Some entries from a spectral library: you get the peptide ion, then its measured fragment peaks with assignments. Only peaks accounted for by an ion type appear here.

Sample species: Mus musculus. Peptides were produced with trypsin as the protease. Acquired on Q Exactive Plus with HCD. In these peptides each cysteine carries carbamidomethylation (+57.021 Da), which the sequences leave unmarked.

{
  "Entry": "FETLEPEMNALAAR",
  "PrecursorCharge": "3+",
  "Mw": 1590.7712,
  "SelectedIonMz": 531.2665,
  "mz": [615.3563,430.2770,317.1930,120.0810,501.3139,746.3970,175.1188,227.1023,277.1178,249.1230,187.1440,378.1658,215.1388,360.1551,199.1075,620.2927,602.2806,972.4952,598.3330,729.3672,344.1818,158.0922,246.1560,473.2371,472.1849,875.4454,229.1312,858.4156,543.2213,243.1336,246.0904,186.0890,326.1707,300.1659,846.3901,491.2523,358.1446,185.1282,592.2999,299.1713,857.4322,197.1287,157.1335,828.3724,486.7509,209.0920],
  "intensity": [100.0,86.9,82.1,66.7,65.1,55.0,48.0,42.9,38.4,37.7,30.6,27.5,24.5,24.2,23.9,21.8,18.6,18.5,16.9,16.6,15.8,15.7,15.6,13.9,13.3,13.1,12.0,11.8,11.2,11.1,10.6,10.6,10.3,9.9,9.7,8.9,7.5,7.2,6.6,6.5,6.3,5.9,5.9,5.9,5.7,5.4],
  "assignment": ["y6+","y4+","y3+","imm F","y5+","y7+","y1+","internal EP","b2+","a2+","internal TL-CO","b3+","internal TL","b3-H2O+","internal EP-CO","b5+","b5-H2O+","y9+","y6-NH3+","y7-NH3+","internal ETL","y1-NH3+","y2+","b4-H2O+","internal PEMN","y8+","y2-NH3+","y8-NH3+","internal PEMNA","internal LE","internal MN","internal NA","internal ETL-H2O","y3-NH3+","b7+","b4+","internal PEM","internal AL","a5+","internal NAL","y8-H2O+","internal TL-H2O","internal AL-CO","b7-H2O+","y9++","internal EP-H2O"]
}
Est. probability: 99%

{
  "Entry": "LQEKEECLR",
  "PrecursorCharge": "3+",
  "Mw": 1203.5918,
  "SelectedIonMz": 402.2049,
  "mz": [86.0970,84.0814,175.1190,288.2029,706.3173,537.7504,84.0450,577.2747,101.0714,537.2547,448.2332,102.0554,225.1228,834.4152,242.1504,158.0923,417.7093],
  "intensity": [100.0,37.2,31.7,20.9,20.1,16.8,13.8,13.6,12.8,12.7,9.0,8.3,7.3,6.7,4.4,4.3,4.0],
  "assignment": ["imm L/I","imm K-NH3","y1+","y2+","y5+","y8-NH3++","imm E-H2O","y4+","imm Q","y8-H2O++","y3+","imm E","b2-NH3+","y6+","b2+","y1-NH3+","y6++"]
}
Est. probability: 99%

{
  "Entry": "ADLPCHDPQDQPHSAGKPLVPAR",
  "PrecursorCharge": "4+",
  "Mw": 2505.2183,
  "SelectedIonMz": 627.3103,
  "mz": [343.2060,652.4121,442.2769,175.1190,510.1766,555.3605,326.7103,187.0711,995.5978,809.3228,300.1546,578.3054,326.1782,837.5335,395.1478],
  "intensity": [100.0,71.2,47.2,44.7,37.6,30.2,20.2,17.9,17.4,17.0,12.5,7.8,7.2,6.9,5.8],
  "assignment": ["y3+","y6+","y4+","y1+","internal PCHD","y5+","y6++","b2+","y10+","b7+","b3+","internal PHSAGK","y3-NH3+","y8+","internal PCH"]
}
Est. probability: 99%

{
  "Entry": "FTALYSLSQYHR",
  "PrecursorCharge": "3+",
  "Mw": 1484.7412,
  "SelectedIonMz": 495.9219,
  "mz": [120.0810,110.0716,136.0757,175.1190,890.4471,690.3303,1053.5126,221.1287,157.1335,803.4153,185.1282,231.1142,173.1288,173.0917,475.2432,603.3012,302.1513,201.1237,158.0919,249.1233,112.0873],
  "intensity": [100.0,83.3,52.3,44.3,33.7,29.2,21.4,18.4,17.1,13.5,11.7,11.4,11.0,9.7,9.1,8.4,8.2,7.5,7.3,7.3,5.3],
  "assignment": ["imm F","imm H","imm Y","y1+","y7+","y5+","y8+","a2+","internal AL-CO","y6+","internal AL","b2-H2O+","internal SL-CO","internal TA","y3+","y4+","y4++","internal SL","y1-NH3+","b2+","imm R-NH3"]
}
Est. probability: 99%